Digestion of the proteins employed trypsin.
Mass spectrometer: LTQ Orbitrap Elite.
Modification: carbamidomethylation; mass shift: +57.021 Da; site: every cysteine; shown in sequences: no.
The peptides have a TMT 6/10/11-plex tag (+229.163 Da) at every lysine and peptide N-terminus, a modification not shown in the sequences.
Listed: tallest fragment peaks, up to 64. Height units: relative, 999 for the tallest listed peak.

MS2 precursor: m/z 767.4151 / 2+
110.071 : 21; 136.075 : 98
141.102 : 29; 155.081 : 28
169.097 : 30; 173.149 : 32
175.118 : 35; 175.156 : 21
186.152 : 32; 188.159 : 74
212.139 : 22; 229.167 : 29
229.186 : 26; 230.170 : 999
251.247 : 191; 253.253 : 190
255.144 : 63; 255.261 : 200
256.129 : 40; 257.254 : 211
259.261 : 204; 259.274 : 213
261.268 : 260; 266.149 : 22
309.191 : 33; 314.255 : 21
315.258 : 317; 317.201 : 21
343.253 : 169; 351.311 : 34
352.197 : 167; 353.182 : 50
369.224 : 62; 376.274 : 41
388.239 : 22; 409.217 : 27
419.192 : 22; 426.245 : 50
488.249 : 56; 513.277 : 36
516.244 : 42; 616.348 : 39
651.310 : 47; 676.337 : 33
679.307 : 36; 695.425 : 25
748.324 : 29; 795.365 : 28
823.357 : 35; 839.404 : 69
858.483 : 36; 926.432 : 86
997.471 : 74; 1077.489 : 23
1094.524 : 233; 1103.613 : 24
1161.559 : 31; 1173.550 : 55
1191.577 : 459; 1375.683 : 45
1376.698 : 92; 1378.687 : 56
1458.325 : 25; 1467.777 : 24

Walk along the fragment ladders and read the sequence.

A neutral mass of 1532.816 Da follows from the precursor at m/z 767.4151 with charge 2+.

y series, C-terminal end first, starting from the mass of water plus a proton (19.018):
y1 175.118: +156.100 = R
y3 369.224: +194.106 = perhaps P + P
y4 426.245: +57.021 = G
y5 513.277: +87.032 = S
y6 676.337: +163.060 = Y
y7 839.404: +163.067 = Y
y8 926.432: +87.028 = S
y9 997.471: +71.039 = A
y10 1094.524: +97.053 = P
y11 1191.577: +97.053 = P
From the final y ion to the whole peptide (MH+): 342.25 = L/I with the terminal +229.16

Reading the b ions from the N-terminus, with a proton (1.007) as the start:
b1 343.253: +342.246 = L/I with the terminal +229.16
b(n) 695.425: +352.172 = unidentified residues
b(n) 858.483: +163.058 = Y

Reading, N- to C-terminus: LPPASYYSG<gap 194.106>R (unresolved stretches are given as masses). I and L are not distinguished.

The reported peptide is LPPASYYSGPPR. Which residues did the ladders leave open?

PP accounts for the 194.106 gap (calc. 194.106).
Whole peptide: calculated 1532.819 Da, measured 1532.816.

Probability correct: 0.99
Assigned peaks:
tag ion	230.170
y11	1191.577
a1	315.258
y10	1094.524
b1	343.253
y3-NH3	352.197
imm. Y	136.075
y8	926.432
y9	997.471
y7	839.404
y2-NH3	255.144
y3	369.224
PPAS internal	353.182
y4	426.245
PPASY internal	516.244
PAS internal	256.129
PPASYY internal	679.307
b6	858.483
y5	513.277
y1	175.118
y6	676.337
y4-NH3	409.217
b5	695.425
y10-NH3	1077.489
PPA internal	266.149
PASY internal	419.192